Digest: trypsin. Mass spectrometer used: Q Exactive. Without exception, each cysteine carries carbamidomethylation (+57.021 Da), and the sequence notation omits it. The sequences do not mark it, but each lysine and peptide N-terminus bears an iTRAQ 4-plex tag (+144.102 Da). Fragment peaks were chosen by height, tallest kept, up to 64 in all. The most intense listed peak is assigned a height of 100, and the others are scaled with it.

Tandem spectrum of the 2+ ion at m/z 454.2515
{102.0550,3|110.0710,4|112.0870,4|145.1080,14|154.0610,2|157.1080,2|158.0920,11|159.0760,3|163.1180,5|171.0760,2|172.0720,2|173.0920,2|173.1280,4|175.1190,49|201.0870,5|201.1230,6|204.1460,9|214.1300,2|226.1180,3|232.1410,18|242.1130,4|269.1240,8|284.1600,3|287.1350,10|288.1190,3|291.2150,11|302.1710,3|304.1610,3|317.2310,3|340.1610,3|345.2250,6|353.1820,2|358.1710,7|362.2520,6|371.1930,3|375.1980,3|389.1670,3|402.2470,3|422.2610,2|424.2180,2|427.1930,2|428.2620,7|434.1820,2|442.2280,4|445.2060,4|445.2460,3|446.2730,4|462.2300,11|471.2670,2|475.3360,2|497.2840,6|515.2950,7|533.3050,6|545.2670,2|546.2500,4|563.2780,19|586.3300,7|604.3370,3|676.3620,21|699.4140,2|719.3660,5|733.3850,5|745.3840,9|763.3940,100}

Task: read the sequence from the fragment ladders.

The neutral mass calculated from the precursor m/z 454.2515 and charge 2+ is 906.488 Da.

y-ion series, C-terminus onward, starting at 19.018 (water plus a proton):
y1 175.1190: +156.1012 = R
y2 304.1610: +129.0420 = E
y3 375.1980: +71.0370 = A
y4 462.2300: +87.0320 = S
y5 563.2780: +101.0480 = T
y6 676.3620: +113.0840 = L/I
How far from the last y ion to MH+? 231.13 = S with the terminal +144.10

Reading the b ions from the N-terminus, with a proton (1.007) as the start:
b1 232.1410: +231.1337 = S with the terminal +144.10
b2 345.2250: +113.0840 = L/I
b3 446.2730: +101.0480 = T
b4 533.3050: +87.0320 = S
b5 604.3370: +71.0320 = A
b6 733.3850: +129.0480 = E
Mass difference, last b ion to MH+ minus H2O: 156.10 = R

Matched peptide: SLTSAER. Calculated mass: 906.489 Da. The masses do not tell L from I, so that choice is not read from the ladders.

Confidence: 99%
Explained peaks: E immonium (102.06); R-NH3 immonium (112.09); tag ion (145.11); y1-H2O (157.11); y1-NH3 (158.09); internal-SA (159.08); internal-AE-CO (173.09); y1 (175.12); internal-AE (201.09); a1 (204.15); b1 (232.14); internal-LTS-H2O (284.16); y2-NH3 (287.14); internal-SAE (288.12); internal-LTS (302.17); y2 (304.16); a2 (317.23); b2 (345.23); y3-NH3 (358.17); y3 (375.20); internal-TSAE (389.17); b3-H2O (428.26); y4-NH3 (445.21); precursor-H2O++ (445.25); b3 (446.27); y4 (462.23); b4-H2O (515.30); b4 (533.31); y5-H2O (545.27); y5-NH3 (546.25); y5 (563.28); b5-H2O (586.33); b5 (604.34); y6 (676.36); b6 (733.39)